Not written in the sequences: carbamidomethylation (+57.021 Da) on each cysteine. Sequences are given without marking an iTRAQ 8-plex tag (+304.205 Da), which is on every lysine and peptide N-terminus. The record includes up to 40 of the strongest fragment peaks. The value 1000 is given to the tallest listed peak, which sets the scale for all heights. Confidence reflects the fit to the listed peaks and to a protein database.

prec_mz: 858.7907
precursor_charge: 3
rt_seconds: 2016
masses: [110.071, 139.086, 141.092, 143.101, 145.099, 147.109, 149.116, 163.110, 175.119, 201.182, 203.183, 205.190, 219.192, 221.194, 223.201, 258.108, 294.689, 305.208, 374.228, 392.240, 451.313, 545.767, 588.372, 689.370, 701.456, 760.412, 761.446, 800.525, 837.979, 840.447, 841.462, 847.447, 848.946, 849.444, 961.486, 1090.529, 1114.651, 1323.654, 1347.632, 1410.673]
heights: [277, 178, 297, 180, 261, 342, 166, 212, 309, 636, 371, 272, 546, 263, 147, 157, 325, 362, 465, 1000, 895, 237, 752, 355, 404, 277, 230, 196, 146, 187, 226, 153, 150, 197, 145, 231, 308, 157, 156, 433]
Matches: {"SPAEASNEQELGEQVIHK": "secure"}
Modified residues: only the fixed ones
Chemical formula: C96[13C]14H180N30[15N]2O38
Calculated mass: 2573.3547 Da
Precursor error: -1.7 ppm
Share of listed intensity explained: 45%
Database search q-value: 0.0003
Protein's organism: Penaeus vannamei
Residues the ladder does not order: P2-E4, Q9-E10, G12-Q14
Interpreted peaks: immonium H 110.071, internal EQ 258.108, y2++ 294.689, b1+ 392.240, y1+ 451.313, y2+ 588.372, b4+ 689.370, y3+ 701.456, b5+ 760.412, y4+ 800.525, b6+ 847.447, b7+ 961.486, b8+ 1090.529, y7+ 1114.651, b10+ 1347.632

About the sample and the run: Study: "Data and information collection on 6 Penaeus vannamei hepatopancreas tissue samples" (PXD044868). Sample: Penaeus vannamei. Conditions of this sample: material: hepatopancreas; treatment: white spot syndrome virus infection; time: 12 h post infection. Enzymatic digestion was performed using trypsin. MS/MS acquired on Q Exactive HF.